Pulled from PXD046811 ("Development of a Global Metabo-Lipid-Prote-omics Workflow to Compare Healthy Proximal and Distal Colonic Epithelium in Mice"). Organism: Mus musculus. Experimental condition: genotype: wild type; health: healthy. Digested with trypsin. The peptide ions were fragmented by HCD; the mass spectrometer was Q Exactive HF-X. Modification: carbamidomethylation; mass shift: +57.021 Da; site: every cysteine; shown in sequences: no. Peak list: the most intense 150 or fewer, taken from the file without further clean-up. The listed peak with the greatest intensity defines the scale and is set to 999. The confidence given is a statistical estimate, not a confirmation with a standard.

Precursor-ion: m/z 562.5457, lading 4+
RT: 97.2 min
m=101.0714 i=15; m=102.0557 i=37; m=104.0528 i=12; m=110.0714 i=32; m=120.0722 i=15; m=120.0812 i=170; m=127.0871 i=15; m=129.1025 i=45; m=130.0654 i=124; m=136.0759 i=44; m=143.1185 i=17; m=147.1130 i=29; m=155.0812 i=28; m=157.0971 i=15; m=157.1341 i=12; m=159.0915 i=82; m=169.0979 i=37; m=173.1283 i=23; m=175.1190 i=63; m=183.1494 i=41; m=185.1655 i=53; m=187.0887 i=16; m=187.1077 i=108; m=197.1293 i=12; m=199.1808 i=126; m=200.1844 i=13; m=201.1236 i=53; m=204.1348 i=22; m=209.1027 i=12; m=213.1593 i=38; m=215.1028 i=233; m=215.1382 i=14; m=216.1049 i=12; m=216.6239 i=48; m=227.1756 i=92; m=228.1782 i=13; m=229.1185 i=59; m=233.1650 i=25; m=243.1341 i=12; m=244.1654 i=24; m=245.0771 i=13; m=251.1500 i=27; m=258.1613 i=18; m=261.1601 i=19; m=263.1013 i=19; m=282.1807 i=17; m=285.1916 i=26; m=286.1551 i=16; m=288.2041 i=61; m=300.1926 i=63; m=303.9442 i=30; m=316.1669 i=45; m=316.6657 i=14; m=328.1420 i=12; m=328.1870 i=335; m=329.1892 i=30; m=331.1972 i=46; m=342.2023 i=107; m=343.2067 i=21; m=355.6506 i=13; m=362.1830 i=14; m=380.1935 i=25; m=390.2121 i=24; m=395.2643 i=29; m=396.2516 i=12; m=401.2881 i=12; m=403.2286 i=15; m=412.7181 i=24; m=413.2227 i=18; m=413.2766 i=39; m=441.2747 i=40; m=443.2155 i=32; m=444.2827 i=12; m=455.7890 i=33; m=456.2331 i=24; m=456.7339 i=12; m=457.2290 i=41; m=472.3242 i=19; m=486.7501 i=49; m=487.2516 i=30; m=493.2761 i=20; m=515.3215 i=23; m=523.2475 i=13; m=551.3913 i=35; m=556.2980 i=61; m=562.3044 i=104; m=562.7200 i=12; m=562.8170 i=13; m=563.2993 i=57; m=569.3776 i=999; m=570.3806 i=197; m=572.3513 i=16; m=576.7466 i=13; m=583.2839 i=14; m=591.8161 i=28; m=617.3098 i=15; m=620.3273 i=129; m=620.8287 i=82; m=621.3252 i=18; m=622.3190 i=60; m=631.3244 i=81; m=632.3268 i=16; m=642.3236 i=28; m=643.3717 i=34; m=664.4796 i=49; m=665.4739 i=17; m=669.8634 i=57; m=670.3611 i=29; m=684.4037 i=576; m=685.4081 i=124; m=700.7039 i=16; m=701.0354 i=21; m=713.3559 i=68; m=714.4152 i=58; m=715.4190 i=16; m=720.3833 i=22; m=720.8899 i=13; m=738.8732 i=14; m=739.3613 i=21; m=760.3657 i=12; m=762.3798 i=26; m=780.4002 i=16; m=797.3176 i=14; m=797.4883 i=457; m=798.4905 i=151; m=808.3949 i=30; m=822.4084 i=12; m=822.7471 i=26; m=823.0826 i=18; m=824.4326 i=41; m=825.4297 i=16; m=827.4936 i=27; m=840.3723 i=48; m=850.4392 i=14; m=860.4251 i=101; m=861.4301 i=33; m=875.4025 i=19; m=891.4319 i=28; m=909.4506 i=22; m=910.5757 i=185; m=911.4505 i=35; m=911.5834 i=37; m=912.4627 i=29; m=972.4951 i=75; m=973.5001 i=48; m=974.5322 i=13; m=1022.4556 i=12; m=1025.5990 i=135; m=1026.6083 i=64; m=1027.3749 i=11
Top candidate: HLELEWTVGPIPVRDDWGK
Estimated confidence: 90%
PTMs: none | Calculated mass: 2246.1484 Da | Bonds covered: 12 of 18 | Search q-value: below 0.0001 | Observed mass: 2246.154 Da
Labelled peaks: 102.0557 immonium E | 110.0714 immonium H | 129.1025 y1-18 | 147.1130 y1 | 159.0915 immonium W | 187.1077 y2-17 | 204.1348 y2 | 251.1500 b2 | 362.1830 b3-18 | 380.1935 b3 | 390.2121 y3 | 486.7501 y8^2 | 487.2516 y8^2 M+1 | 493.2761 b4 | 591.8161 y10^2 | 620.3273 y11^2 | 620.8287 y11^2 M+1 | 621.3252 y11^2 M+2 | 622.3190 b5 | 669.8634 y12^2 | 670.3611 y12^2 M+1 | 720.3833 y13^2 | 720.8899 y13^2 M+1 | 780.4002 a6 | 808.3949 b6 | 891.4319 b7-18 | 909.4506 b7 | 972.4951 y8 | 973.5001 y8 M+1
Looks chimeric with: VDILDPALLR (2+), giving 175.1190 y1 | 215.1028 b2 | 288.2041 y2 | 328.1870 b3 | 401.2881 y3 | 472.3242 y4 | 556.2980 b5 | 569.3776 y5 | 684.4037 y6 | 797.4883 y7 | 910.5757 y8 | 1025.5990 y9